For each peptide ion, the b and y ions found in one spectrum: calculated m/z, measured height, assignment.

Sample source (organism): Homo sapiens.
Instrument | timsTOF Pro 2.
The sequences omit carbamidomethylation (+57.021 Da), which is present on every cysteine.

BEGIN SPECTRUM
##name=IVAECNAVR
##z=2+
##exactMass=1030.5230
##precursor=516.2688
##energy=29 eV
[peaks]
213.160   5% b2
274.187   6% y2
284.197   3% b3
345.224   7% y3
413.239   6% b4
459.267   14% y4
619.298   23% y5
748.341   37% y6
819.378   100% y7
918.446   29% y8
END SPECTRUM

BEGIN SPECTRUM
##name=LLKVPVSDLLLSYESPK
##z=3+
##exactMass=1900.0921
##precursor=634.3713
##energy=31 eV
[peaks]
426.763   78% b8 2+
454.339   80% b4
460.240   75% y4
551.392   91% b5
623.304   24% y5
710.336   100% y6
852.519   45% b8
936.504   78% y8
965.603   51% b9
END SPECTRUM

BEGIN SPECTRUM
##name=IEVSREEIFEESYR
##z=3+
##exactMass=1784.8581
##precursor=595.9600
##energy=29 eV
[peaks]
293.171   73% b5 2+
342.202   39% b3
554.257   37% y4
585.336   100% b5
683.299   45% y5
722.839   54% y11 2+
772.373   80% y12 2+
843.421   49% b7
956.505   11% b8
END SPECTRUM

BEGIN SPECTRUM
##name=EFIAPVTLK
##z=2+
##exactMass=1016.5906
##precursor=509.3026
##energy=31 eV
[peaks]
260.197   31% y2
361.245   30% y3
460.313   5% y4
557.366   100% y5
558.292   6% b5
628.403   80% y6
741.487   6% y7
END SPECTRUM

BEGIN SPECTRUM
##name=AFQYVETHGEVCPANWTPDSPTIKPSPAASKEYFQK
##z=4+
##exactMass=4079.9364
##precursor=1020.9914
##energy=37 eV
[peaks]
422.240   20% y3
585.303   37% y4
609.303   22% b5
631.296   36% b11 2+
676.846   44% y12 2+
711.311   42% b12 2+
714.346   36% y5
738.346   46% b6
759.838   39% b13 2+
839.393   52% b7
945.417   90% b16 2+
995.941   35% b17 2+
1046.042   100% y19 2+
1096.565   37% y20 2+
1145.497   11% b20 2+
1162.516   39% b10
1168.600   20% y10
1189.605   87% y21 2+
1246.626   29% y22 2+
1261.585   19% b11
1330.671   49% y24 2+
1352.684   11% y12
1421.615   11% b12
END SPECTRUM

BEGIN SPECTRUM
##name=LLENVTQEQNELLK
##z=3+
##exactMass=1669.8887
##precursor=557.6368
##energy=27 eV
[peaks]
601.325   94% y10 2+
658.346   100% y11 2+
722.868   67% y12 2+
779.410   82% y13 2+
1055.537   62% b9
1201.642   64% y10
END SPECTRUM